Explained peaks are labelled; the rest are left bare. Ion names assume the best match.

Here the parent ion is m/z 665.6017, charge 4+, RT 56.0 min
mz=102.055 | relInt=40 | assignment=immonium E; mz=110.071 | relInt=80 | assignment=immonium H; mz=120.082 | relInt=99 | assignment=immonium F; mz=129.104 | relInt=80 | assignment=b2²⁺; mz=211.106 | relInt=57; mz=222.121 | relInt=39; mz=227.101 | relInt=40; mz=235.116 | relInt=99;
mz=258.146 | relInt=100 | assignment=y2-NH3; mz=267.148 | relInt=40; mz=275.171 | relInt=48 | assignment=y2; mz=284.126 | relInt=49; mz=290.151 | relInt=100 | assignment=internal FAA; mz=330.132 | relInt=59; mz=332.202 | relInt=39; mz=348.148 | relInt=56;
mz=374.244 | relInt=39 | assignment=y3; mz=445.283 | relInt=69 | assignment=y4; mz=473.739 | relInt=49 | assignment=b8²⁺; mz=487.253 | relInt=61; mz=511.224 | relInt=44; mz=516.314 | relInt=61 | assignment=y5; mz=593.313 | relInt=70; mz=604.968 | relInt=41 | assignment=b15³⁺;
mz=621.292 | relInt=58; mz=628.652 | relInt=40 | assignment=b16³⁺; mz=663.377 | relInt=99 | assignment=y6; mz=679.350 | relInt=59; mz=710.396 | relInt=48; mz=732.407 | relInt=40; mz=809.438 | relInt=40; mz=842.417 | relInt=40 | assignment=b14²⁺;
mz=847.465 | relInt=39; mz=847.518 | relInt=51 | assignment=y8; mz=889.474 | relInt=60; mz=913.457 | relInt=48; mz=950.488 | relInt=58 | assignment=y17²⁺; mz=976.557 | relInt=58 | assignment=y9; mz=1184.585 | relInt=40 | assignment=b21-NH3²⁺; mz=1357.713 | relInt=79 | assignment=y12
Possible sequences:
  KKM(ox)NELGEEVKPHFEAIFAAVQK, 99%
Formula: C120H191N31O35S
Calculated monoisotopic mass: 2658.3840 Da
Precursor error: -2.4 ppm
Explained intensity: 55%
Bonds covered: 12 of 22
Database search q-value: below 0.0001

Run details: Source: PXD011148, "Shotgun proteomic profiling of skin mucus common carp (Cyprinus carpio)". This sample is of Cyprinus carpio origin. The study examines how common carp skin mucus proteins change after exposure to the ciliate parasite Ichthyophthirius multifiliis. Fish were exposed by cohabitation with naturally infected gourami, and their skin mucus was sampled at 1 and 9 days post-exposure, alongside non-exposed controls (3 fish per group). Conditions of this sample: material: skin mucus; treatment: Ichthyophthirius multifiliis exposure by cohabitation; time: 9 days post-exposure; group: exposed 9 days. Proteins were digested with trypsin. Mass spectrometer: TripleTOF 5600.